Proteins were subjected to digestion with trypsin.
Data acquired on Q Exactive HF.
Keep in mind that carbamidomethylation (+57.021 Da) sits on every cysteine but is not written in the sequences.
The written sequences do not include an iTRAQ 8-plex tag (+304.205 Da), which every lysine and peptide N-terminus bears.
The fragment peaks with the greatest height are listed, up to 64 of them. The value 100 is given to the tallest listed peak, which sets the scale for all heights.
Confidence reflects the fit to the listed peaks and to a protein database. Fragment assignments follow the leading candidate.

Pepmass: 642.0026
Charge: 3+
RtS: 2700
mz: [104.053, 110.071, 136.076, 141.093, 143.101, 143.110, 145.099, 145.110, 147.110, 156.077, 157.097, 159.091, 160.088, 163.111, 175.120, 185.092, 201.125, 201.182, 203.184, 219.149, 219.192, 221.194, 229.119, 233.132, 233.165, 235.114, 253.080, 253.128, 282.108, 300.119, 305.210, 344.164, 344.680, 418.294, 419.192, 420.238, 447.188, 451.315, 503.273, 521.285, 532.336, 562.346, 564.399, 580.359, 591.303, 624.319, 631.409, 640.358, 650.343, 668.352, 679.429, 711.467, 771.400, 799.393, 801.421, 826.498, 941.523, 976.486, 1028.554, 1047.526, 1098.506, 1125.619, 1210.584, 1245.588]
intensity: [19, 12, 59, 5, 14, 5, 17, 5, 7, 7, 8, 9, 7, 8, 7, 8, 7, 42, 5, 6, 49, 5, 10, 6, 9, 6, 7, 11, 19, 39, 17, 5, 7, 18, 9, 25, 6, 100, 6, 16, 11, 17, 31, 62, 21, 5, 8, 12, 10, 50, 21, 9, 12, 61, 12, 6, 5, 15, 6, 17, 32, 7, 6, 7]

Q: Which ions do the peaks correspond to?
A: y1+ at 451.315, y2+ at 580.359, y3+ at 679.429, y4+ at 826.498, y5+ at 941.523, y6+ at 1028.554, y7+ at 1125.619, b1+ at 420.238, b2+ at 521.285, b3+ at 668.352, b4+ at 799.393, b7+ at 1098.506, b8+ at 1245.588, y2-H2O+ at 562.346, b2-H2O+ at 503.273, b3-H2O+ at 650.343, a3+ at 640.358, a4+ at 771.400, internal-PS-CO at 157.097, internal-PS at 185.092, internal-VE-CO at 201.125, internal-VE at 229.119, internal-PSD-H2O at 282.108, internal-PSD at 300.119, internal-PSDF at 447.188, imm. M at 104.053, whole tag at 305.210

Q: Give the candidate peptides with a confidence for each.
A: DTFMPSDFVEK [99%]

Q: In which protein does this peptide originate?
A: Uncharacterized protein (C7M84_020205, A0A423SCK4), residues 201 to 211; it is shared, with other genes numbering 1.

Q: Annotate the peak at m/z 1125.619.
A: Ion: y7+. m/z: 1125.619. Corresponds to the last 7 residues (PSDFVEK), charge 1+.

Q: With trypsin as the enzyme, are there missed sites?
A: Zero missed sites.